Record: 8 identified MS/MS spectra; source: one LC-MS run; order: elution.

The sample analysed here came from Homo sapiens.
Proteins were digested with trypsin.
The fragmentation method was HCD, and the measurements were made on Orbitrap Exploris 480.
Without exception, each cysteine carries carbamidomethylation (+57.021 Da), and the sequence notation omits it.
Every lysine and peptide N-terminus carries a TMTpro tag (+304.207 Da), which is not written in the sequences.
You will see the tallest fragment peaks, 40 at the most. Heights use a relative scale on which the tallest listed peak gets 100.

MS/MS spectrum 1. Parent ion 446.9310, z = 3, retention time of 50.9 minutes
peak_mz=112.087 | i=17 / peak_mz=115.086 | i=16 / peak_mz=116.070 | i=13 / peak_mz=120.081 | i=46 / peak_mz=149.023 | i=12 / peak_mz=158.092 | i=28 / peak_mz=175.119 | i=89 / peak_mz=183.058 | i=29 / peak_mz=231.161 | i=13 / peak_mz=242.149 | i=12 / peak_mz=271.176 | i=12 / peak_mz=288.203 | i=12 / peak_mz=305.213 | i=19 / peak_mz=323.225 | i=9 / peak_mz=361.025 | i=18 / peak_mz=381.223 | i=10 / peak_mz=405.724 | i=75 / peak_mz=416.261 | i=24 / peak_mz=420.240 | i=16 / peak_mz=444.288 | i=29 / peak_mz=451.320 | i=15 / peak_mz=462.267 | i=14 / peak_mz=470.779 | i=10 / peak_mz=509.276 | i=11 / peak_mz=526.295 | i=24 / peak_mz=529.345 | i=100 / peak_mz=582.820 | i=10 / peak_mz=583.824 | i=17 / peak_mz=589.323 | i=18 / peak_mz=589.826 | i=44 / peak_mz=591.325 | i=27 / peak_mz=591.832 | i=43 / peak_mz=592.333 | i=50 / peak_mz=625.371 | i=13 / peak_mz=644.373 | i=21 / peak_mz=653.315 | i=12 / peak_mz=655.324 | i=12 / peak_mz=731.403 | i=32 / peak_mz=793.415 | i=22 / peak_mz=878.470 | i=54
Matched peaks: 529.35 is y4 | 175.12 is y1 | 405.72 is b4^2 | 878.47 is y7 | 120.08 is immonium F | 731.40 is y6 | 158.09 is y1-17 | 526.30 is b6^2 | 416.26 is y3 | 793.42 is b4-17 | 644.37 is y5 | 305.21 is intact tag | 112.09 is immonium R-17 | 462.27 is b5^2 | 231.16 is b1^2 | 288.20 is y2 | 242.15 is int. IQ | 271.18 is y2-17
Matches:
#1 RFSDIQIR, 99%
Calculated mass: 1337.7740 Da; Error: -2.1 ppm; Bonds covered: 7 of 7; Residues whose order the peaks leave open: none

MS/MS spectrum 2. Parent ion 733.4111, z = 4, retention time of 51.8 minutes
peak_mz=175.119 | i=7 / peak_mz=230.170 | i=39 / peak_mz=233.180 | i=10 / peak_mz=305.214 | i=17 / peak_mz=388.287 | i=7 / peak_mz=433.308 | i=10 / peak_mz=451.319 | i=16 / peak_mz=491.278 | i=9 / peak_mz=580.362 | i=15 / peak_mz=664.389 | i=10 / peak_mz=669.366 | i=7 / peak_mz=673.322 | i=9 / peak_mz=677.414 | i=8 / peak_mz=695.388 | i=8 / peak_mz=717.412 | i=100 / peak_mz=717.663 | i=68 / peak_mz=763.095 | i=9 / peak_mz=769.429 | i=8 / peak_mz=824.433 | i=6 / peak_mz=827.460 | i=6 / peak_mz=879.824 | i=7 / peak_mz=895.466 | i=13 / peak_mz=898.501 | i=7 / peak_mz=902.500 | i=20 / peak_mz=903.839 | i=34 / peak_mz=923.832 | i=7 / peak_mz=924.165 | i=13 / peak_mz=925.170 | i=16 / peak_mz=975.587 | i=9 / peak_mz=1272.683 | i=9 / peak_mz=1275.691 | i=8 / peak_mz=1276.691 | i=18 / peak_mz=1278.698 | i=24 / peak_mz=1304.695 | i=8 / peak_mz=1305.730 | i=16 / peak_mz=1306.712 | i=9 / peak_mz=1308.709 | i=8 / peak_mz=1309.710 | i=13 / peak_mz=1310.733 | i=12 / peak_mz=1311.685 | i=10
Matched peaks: 717.41 is p-64^4 | 717.66 is p-64^4 iso1 | 305.21 is intact tag | 451.32 is y1 | 580.36 is y2 | 895.47 is y5 | 1310.73 is y6-17 | 433.31 is y1-18 | 664.39 is y6^2 | 695.39 is y3 | 824.43 is y4
Matches:
#1 M[Oxidation]VQEAEKYKAEDEK, 90%
Calculated mass: 2929.6213 Da; Error: -2.0 ppm; Bonds covered: 6 of 13; Residues whose order the peaks leave open: M1-Y8

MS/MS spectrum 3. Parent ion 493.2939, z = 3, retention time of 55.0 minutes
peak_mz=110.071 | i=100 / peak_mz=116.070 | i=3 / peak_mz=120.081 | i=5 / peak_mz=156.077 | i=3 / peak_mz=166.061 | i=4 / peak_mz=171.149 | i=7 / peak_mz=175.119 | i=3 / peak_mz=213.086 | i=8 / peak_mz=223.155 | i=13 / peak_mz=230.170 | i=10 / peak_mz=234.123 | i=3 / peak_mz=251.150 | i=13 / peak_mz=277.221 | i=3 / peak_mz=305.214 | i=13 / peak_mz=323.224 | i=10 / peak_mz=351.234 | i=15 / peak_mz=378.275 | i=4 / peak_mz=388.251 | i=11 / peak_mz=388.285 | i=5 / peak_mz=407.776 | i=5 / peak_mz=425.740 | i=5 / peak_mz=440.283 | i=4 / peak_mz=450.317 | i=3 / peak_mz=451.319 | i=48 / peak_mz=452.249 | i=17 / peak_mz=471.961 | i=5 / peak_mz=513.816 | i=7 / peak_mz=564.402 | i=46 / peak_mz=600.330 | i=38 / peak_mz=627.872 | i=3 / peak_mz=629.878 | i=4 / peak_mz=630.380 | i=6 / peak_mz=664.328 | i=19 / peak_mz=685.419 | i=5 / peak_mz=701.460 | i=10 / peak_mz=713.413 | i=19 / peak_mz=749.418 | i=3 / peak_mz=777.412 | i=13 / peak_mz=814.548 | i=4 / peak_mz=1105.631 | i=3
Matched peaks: 110.07 is immonium H | 451.32 is y1 | 564.40 is y2 | 600.33 is b3-64 | 713.41 is b4-64 | 664.33 is b3 | 452.25 is b1 | 351.23 is y3^2 | 777.41 is b4 | 223.16 is int. LH-28 | 251.15 is int. LH | 305.21 is intact tag | 701.46 is y3 | 213.09 is int. PD | 513.82 is y6^2 | 407.78 is y4^2 | 471.96 is p-64^3 | 814.55 is y4 | 749.42 is a4
Matches:
#1 M[Oxidation]PDLHLK, 99%
Calculated mass: 1476.8620 Da; Error: -1.4 ppm; Bonds covered: 5 of 6; Residues whose order the peaks leave open: P2-D3

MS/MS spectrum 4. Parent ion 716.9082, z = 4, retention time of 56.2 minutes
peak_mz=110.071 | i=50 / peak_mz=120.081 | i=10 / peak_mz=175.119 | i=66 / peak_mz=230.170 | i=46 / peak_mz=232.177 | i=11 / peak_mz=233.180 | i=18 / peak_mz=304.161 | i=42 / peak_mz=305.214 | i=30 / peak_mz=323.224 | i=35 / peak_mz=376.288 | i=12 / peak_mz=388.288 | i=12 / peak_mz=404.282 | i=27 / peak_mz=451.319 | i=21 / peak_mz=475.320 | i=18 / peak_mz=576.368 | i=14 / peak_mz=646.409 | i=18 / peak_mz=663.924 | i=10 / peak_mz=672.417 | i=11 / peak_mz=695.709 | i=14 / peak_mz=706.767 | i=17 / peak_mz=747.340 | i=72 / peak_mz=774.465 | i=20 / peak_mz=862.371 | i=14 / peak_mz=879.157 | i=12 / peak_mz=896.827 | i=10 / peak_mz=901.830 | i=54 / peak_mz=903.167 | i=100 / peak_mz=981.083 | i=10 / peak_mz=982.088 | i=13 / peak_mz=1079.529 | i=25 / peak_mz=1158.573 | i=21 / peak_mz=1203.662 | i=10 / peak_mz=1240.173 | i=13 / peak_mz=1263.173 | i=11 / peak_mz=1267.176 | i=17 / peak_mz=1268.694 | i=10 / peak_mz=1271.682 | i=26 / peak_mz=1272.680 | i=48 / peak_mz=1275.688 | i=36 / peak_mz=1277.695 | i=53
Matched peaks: 747.34 is y5 | 175.12 is y1 | 110.07 is immonium H | 304.16 is y2 | 305.21 is intact tag | 404.28 is b1 | 774.47 is b4 | 646.41 is b3 | 706.77 is b10^3 | 862.37 is y6 | 376.29 is a1 | 672.42 is b6^2
Matches:
#1 VLEQHKLNKDQWEER, 99%
Calculated mass: 2863.6126 Da; Error: -3.1 ppm; Bonds covered: 8 of 14; Residues whose order the peaks leave open: L2-E3, H5-K6, L7-K9, Q11-E13

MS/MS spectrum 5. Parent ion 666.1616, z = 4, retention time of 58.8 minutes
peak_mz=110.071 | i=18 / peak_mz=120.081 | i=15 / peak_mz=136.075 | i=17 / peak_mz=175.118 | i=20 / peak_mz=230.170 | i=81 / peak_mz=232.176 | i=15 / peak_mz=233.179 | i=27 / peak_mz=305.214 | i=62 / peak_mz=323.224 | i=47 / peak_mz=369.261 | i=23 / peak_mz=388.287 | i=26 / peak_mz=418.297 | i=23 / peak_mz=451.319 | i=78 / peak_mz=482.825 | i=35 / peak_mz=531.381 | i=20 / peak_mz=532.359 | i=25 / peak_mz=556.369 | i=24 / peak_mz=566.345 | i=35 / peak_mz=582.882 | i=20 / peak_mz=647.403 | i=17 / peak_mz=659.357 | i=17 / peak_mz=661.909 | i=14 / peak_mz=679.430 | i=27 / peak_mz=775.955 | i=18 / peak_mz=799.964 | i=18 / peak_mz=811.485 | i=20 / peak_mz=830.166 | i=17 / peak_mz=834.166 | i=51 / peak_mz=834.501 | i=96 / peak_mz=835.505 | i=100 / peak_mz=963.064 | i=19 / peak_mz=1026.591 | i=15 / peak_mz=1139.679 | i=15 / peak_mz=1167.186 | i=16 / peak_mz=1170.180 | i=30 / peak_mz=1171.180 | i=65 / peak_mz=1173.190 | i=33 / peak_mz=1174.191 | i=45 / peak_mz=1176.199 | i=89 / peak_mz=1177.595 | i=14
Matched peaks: 451.32 is y1 | 305.21 is intact tag | 482.83 is b3^2 | 566.35 is y2 | 679.43 is y3 | 532.36 is b4^2 | 556.37 is y4^2 | 369.26 is b1^2 | 582.88 is b5^2 | 963.06 is y11^2 | 799.96 is y8^2 | 775.96 is b8^2 | 647.40 is b6^2 | 661.91 is p-17^4
Matches:
#1 KLNVTEQEKIDK, 99%
Calculated mass: 2660.6219 Da; Error: -1.7 ppm; Bonds covered: 9 of 11; Residues whose order the peaks leave open: L2-N3, Q7-E8

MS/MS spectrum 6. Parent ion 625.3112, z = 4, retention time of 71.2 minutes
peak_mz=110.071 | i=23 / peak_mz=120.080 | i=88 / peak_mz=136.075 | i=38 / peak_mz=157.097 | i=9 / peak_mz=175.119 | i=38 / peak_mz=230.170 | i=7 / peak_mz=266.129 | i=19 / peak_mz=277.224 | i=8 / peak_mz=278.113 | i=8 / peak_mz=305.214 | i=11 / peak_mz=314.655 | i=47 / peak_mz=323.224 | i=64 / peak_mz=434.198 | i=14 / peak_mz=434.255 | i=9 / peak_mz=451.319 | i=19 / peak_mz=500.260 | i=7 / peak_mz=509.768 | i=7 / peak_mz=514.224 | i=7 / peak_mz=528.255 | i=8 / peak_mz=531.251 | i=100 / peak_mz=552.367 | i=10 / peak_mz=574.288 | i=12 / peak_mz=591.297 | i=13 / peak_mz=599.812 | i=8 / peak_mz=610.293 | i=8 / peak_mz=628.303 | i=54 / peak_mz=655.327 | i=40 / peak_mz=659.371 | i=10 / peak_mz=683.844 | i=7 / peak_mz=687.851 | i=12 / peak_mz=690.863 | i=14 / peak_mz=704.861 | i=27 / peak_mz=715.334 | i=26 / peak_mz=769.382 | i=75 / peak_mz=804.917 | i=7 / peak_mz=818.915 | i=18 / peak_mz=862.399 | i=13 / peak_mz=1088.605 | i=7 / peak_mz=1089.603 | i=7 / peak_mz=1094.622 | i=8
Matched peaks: 531.25 is y5 | 120.08 is immonium F | 769.38 is b11^2 | 628.30 is y6 | 314.66 is y6^2 | 655.33 is b9^2 | 175.12 is y1 | 136.08 is immonium Y | 704.86 is b10^2 | 715.33 is y7 | 110.07 is immonium H | 266.13 is y5^2 | 818.92 is b12^2 | 434.20 is y4 | 591.30 is b8^2 | 862.40 is y8 | 305.21 is intact tag | 610.29 is y6-18 | 514.22 is y5-17
Matches:
#1 YGGLHFSDQVEVFSPPGSDR, 99%
Calculated mass: 2497.2198 Da; Error: -1.7 ppm; Bonds covered: 10 of 19; Residues whose order the peaks leave open: Y1-D8, G17-D19

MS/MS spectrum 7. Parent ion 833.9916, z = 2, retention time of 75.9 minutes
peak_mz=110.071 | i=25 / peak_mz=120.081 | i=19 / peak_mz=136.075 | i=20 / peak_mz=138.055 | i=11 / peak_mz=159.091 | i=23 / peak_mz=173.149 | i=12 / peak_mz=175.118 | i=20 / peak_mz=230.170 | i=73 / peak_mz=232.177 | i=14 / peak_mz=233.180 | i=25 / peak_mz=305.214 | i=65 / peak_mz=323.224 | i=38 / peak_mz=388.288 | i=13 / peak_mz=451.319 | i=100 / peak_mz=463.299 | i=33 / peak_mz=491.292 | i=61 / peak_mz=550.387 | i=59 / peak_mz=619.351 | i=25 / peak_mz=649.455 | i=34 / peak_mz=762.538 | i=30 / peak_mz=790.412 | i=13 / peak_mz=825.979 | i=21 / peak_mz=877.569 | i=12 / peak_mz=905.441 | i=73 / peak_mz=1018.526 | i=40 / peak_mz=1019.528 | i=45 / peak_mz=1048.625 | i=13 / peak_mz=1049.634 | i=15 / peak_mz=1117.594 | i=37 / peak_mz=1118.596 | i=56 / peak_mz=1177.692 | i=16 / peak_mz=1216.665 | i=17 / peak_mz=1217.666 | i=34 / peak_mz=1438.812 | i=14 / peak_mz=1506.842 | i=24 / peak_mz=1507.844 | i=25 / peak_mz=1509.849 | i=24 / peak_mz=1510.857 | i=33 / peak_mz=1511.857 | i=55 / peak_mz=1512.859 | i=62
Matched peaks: 451.32 is y1 | 905.44 is b5 | 305.21 is intact tag | 491.29 is b1 | 550.39 is y2 | 1019.53 is b6 iso1 | 1018.53 is b6 | 1117.59 is b7 | 649.46 is y3 | 463.30 is a1 | 762.54 is y4 | 619.35 is b2 | 159.09 is immonium W | 1216.67 is b8 | 1049.63 is y7 iso1 | 1048.63 is y7 | 790.41 is b4 | 877.57 is y5
Matches:
#1 WQGNDIVVK, 99%
Calculated mass: 1665.9699 Da; Error: -0.8 ppm; Bonds covered: 7 of 8; Residues whose order the peaks leave open: G3-N4

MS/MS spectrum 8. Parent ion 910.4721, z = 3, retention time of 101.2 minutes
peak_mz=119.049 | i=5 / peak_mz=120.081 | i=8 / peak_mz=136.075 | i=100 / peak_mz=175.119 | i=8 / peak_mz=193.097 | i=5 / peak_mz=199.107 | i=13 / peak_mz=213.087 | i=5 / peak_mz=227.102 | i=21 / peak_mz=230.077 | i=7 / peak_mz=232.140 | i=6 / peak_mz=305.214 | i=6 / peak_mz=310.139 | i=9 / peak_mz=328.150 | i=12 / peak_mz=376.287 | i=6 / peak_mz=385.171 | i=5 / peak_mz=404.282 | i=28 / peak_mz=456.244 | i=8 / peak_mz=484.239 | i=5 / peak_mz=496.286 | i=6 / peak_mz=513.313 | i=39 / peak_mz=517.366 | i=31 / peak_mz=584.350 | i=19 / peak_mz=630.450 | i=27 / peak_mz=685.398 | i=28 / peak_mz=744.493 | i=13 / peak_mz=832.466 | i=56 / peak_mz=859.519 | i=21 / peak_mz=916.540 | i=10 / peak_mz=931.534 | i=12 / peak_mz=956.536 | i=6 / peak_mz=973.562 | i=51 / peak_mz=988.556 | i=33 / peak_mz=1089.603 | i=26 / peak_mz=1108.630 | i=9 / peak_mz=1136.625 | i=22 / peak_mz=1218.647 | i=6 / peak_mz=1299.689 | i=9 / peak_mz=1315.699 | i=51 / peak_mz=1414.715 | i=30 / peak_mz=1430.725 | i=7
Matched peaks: 136.08 is immonium Y | 832.47 is y8 | 1315.70 is y13 | 973.56 is b7 | 513.31 is y5 | 988.56 is y10 | 517.37 is b2 | 1414.72 is b10 | 404.28 is b1 | 685.40 is y7 | 630.45 is b3 | 1089.60 is y11 | 1136.63 is b8 | 227.10 is int. PE | 859.52 is b5 | 584.35 is y6 | 744.49 is b4 | 199.11 is int. PE-28 | 328.15 is int. PET | 931.53 is y9 | 916.54 is b6 | 1299.69 is b9 | 1108.63 is a8 | 310.14 is int. PET-18 | 456.24 is int. LLND | 175.12 is y1 | 120.08 is immonium F | 1430.73 is y14 | 230.08 is int. ND | 232.14 is y2 | 496.29 is y5-17 | 1218.65 is y12 | 956.54 is b7-17 | 376.29 is a1 | 305.21 is intact tag | 484.24 is int. PETGV | 213.09 is int. DP | 385.17 is int. PETG
Matches:
#1 VLLNDGGYYDPETGVFTAPLAGR, 99%
Calculated mass: 2728.4033 Da; Error: -3.2 ppm; Bonds covered: 20 of 22; Residues whose order the peaks leave open: P19-A21